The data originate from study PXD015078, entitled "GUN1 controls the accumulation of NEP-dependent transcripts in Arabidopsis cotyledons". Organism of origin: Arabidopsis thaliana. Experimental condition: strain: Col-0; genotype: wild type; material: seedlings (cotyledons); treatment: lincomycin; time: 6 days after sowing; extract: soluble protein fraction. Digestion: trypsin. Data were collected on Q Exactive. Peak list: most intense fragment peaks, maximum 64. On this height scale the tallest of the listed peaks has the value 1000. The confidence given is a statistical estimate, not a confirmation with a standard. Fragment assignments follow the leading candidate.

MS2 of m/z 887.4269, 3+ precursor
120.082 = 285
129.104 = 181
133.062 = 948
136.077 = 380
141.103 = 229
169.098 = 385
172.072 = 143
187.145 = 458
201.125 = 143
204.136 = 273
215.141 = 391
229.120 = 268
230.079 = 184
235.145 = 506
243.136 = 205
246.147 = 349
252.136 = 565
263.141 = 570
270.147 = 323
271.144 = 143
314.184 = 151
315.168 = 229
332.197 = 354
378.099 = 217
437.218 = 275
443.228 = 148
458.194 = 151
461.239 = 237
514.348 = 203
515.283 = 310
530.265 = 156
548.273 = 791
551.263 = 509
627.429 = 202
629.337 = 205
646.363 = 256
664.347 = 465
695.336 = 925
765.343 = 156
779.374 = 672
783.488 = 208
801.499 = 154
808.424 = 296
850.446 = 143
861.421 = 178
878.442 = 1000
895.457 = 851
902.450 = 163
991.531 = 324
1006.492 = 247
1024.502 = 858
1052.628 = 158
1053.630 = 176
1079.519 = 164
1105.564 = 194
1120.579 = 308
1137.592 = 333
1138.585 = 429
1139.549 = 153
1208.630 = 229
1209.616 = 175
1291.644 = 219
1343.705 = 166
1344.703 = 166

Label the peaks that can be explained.
y(2) +GK 204.136 | y(3) +Q 332.197 | y(4) +E 461.239 | y(5) +S 548.273 | y(6) +F 695.336 | y(7) +L 808.424 | y(8) +S 895.457 | y(9) +E 1024.502 | y(10) +L 1137.592 | y(11) +A 1208.630 | b(2) +VY 263.141 | b(6) 646.363 | y(1)-H2O 129.104 | y(3)-H2O 314.184 | y(3)-NH3 315.168 | y(4)-H2O 443.228 | y(5)-H2O 530.265 | y(8)-NH3 878.442 | y(9)-H2O 1006.492 | y(10)-NH3 1120.579 | b(6)-NH3 629.337 | b(8)-NH3 902.450 | a(2) 235.145 | internal-GN 172.072 | internal-LS 201.125 | internal-LE-CO 215.141 | internal-LE 243.136 | internal-VGN 271.144 | internal-DDM(+15.99) 378.099 | imm. F 120.082 | imm. Y 136.077

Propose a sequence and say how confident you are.
VYVGNLSWGVDDM(+15.99)ALESLFSEQGK (confidence 0.99)

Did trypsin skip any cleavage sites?
None present.

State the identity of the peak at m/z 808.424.
The ion at m/z 808.424 is y(7), corresponding to the last 7 residues (LFSEQGK), charge 1+.

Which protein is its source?
RNA-binding protein CP29B, chloroplastic (CP29B, Q9ZUU4), residues 206 to 229 (other genes whose proteins hold it: 2).

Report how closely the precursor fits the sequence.
The expected m/z is 887.4231, making the error +4.2 ppm.